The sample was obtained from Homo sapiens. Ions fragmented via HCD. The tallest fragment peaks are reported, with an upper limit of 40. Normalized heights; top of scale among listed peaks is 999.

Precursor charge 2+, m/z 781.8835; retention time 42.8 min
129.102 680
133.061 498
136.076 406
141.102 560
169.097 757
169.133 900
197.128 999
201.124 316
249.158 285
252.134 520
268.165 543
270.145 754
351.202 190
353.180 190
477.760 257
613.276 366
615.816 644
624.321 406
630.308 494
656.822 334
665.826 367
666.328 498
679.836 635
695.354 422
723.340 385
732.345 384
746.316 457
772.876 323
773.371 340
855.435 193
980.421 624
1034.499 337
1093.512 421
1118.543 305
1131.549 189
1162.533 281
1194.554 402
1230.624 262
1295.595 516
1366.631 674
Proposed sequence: VPATTLYAHFEQAN[Deamidated]
Estimated confidence: 0.80
Not ruled out: VPATTLYAHFEQ[Deamidated]AN - 0.10
Too few site-determining ions to place the modification firmly.
From protein: Nucleoporin p54 (NUP54, Q7Z3B4)
Position in protein: 256-269
Marked peaks for the leading candidate: immonium Y = 136.076, internal PA-CO = 141.102, internal PA = 169.097, a2 = 169.133, b2 = 197.128, internal PAT-H2O = 252.134, b3 = 268.165, internal PAT = 270.145, b4-H2O = 351.202, b9²⁺ = 477.760, b11²⁺ = 615.816, b12²⁺ = 679.836, y13-H2O²⁺ = 723.340, y13²⁺ = 732.345, y6 = 746.316, p-H2O²⁺ = 772.876, p-NH3²⁺ = 773.371, y8 = 980.421, y9 = 1093.512, y10 = 1194.554, b11 = 1230.624, y11 = 1295.595, y12 = 1366.631